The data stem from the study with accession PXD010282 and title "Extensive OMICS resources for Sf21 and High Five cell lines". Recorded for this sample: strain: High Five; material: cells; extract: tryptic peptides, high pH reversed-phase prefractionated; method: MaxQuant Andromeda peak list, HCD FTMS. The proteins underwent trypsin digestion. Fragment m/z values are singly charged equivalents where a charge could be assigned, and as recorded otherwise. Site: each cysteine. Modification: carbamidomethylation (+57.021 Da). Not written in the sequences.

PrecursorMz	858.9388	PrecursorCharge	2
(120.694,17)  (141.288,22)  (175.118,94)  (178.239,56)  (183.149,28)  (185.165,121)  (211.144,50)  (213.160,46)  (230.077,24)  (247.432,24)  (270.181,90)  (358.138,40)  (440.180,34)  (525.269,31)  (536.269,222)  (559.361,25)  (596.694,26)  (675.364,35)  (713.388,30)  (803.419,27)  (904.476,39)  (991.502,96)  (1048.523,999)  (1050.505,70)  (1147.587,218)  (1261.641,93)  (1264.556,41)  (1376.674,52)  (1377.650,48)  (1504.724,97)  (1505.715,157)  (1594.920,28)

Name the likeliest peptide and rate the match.
1) IVGADNVGSTQMQQIR	99%

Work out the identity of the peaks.
1048.523 = y9+, 1147.587 = y10+, 1505.715 = y14+ M+1, 185.165 = a2+, 1504.724 = y14+, 991.502 = y8+, 175.118 = y1+, 1261.641 = y11+, 270.181 = b3+, 1376.674 = y12+, 213.160 = b2+, 358.138 = int. GADN, 904.476 = y7+, 675.364 = y5+, 803.419 = y6+, 230.077 = int. DN

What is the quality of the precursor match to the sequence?
The mass error is +0.3 ppm, as the calculated m/z is 858.9385.

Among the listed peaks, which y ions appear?
y1, y5, y6, y7, y8, y9, y10, y11, y12 and y14.

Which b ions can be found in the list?
b2 and b3.